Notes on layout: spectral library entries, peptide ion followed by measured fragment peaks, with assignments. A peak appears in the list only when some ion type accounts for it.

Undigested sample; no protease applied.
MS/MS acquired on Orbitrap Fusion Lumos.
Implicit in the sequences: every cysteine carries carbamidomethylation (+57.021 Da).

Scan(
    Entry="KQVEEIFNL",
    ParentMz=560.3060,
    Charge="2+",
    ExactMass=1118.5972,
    m_z=np.array([727.397,120.080,874.464,614.312,246.144,229.117,262.118,988.506,699.402,132.102,709.387,376.185,846.470,356.228,856.452,485.270,971.483,358.158,228.133,471.243,393.212,596.301,486.216,257.160,240.133,259.091,372.174,586.318,239.149,215.138,357.175,243.133,467.259,375.202]),
    relInt=np.array([100,54,49,43,20,18,16,14,12,12,10,10,9,8,7,7,6,5,5,5,5,4,3,3,3,3,2,2,2,2,2,2,2,2]),
    assignment=["b6","F immonium","b7","b5","y2","y2-NH3","int. FN","b8","a6","y1","b6-H2O","y3-NH3","a7","b3","b7-H2O","b4","b8-NH3","int. VEE","y2-H2O","int. VEEI","y3","b5-H2O","int. QVEE","b2","b2-NH3","int. EE","int. EEI","a5","b2-H2O","int. EI-CO","int. QVE","int. EI","b4-H2O","y3-H2O"]
)
Certainty: secure

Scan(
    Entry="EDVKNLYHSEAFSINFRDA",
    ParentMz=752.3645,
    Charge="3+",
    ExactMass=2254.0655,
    m_z=np.array([2255.062,1256.582,822.406,1911.927,1040.511,969.473,1783.831,1169.551,1393.645,1286.596,110.071,622.293,2010.995,245.075,735.372,1268.585,599.279,1006.000,608.283,120.080,1068.502,883.911,136.075,746.355,862.427,543.763,227.066,491.239,500.247,947.460,760.849,217.081]),
    relInt=np.array([100,44,33,33,31,30,23,20,16,15,13,11,11,10,10,9,9,9,8,7,6,6,5,5,5,5,4,4,4,3,3,3]),
    assignment=["precursor","y11","y7","y16","y9","y8","y15","y10","y12","b11","H immonium","y5","y17","b2","y6","b11-H2O","b10-H2O^2","y17^2","b10^2","F immonium","b9-H2O","y15-NH3^2","Y immonium","precursor-H2O^3","b7","b9^2","b2-H2O","b8-H2O^2","b8^2","y16-H2O^2","b13^2","a2"]
)
Certainty: secure

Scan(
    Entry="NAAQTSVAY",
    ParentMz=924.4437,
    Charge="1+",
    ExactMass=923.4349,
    m_z=np.array([186.087,257.123,385.181,158.092,283.139,555.250,270.144,301.149,486.229,654.319,468.218,573.262,229.129,469.202,372.186,288.154,368.155,253.117,101.071,359.191,271.139]),
    relInt=np.array([100,85,38,33,30,29,26,24,24,19,18,16,13,13,12,10,10,10,9,8,8]),
    assignment=["b2","b3","b4","a2","int. AQT-H2O","b6-H2O","int. TSV-H2O","int. AQT","b5","b7-H2O","b5-H2O","b6","a3","b5-NH3","int. AAQT","int. TSV","b4-NH3","y2","Q immonium","int. TSVA","int. AAQ"]
)
Certainty: secure